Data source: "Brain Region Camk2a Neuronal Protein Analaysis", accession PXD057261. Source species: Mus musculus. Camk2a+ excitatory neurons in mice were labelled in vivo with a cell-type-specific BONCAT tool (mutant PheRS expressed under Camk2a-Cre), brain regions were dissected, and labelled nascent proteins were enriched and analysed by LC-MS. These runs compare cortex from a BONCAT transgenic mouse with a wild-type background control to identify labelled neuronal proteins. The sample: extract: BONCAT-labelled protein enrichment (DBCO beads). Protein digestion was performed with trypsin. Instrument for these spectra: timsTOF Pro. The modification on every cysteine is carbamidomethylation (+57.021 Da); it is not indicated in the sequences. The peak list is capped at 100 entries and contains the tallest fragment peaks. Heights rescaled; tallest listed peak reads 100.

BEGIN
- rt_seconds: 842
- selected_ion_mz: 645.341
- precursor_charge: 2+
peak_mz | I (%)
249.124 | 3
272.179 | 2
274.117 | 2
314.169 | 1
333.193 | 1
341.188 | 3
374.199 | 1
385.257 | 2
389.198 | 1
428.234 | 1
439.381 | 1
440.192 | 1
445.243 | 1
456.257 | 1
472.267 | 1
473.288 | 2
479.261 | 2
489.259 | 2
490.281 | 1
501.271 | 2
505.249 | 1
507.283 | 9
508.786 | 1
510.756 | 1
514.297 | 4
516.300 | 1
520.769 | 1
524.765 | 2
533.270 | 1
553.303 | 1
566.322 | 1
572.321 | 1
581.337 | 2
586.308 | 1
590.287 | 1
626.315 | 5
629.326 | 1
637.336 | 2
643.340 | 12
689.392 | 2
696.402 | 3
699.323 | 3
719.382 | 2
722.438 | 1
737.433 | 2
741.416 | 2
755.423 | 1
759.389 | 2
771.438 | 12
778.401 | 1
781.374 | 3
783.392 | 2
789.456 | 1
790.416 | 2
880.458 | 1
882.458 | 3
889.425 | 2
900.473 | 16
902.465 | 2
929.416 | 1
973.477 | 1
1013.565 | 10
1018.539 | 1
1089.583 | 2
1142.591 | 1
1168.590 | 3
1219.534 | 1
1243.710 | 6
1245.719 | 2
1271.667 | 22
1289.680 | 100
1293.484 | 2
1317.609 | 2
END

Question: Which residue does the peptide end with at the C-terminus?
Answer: R (arginine).

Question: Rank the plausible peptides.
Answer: EFLEKEELPR (confidence 99%)

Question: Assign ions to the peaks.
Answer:
249.12 a2
385.26 y3
507.28 y8(2+)
514.30 y4
626.32 y5-NH3
629.33 b5-H2O
643.34 y5
771.44 y6
882.46 y7-H2O
900.47 y7
1013.57 y8
1289.68 p

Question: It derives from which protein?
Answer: Sorting nexin-1 (Snx1, Q9WV80), residues 263 to 272.

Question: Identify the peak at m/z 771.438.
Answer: The annotation at m/z 771.438 is y6, which stands for the last 6 residues (KEELPR), charge 1+.